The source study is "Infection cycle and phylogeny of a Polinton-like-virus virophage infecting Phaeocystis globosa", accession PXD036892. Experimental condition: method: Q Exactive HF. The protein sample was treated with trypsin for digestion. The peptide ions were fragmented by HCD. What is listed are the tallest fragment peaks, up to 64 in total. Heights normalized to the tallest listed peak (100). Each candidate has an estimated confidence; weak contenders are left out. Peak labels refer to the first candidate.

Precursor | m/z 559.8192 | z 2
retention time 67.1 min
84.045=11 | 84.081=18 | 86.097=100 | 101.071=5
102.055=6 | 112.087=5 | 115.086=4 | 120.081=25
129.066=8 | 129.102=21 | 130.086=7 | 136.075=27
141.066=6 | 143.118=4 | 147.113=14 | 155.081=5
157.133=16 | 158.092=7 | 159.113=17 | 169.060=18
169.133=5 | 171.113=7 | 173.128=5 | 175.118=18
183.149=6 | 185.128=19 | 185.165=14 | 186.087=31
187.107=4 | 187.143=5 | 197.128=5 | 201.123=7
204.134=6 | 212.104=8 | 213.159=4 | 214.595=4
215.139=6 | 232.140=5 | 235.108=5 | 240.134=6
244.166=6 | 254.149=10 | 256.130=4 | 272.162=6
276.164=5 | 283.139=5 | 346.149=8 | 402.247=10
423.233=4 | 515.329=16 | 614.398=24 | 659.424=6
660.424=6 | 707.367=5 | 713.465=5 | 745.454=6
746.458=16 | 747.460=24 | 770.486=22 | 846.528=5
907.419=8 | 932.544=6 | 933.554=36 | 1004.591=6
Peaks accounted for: 84.05 -> Q-17 immonium, 86.10 -> L/I immonium, 101.07 -> Q immonium, 112.09 -> R-17 immonium, 136.08 -> Y immonium, 143.12 -> AV-28 internal, 157.13 -> LA-28 internal, 158.09 -> a2, 169.06 -> b2-17, 171.11 -> AV internal, 175.12 -> y1, 185.13 -> LA internal, 185.17 -> VL-28 internal, 186.09 -> b2, 213.16 -> VL internal, 232.14 -> y2, 402.25 -> y4, 515.33 -> y5, 614.40 -> y6, 713.47 -> y7, 770.49 -> y8, 933.55 -> y9
Rank 1: GQYGVVLAVGR, 99%
Theoretical neutral mass: 1117.6244 Da
From protein: Uncharacterized protein (PANT1444_LOCUS601, A0A7S0H8Z3)
Location: 137-147
Measured neutral mass: 1117.624 Da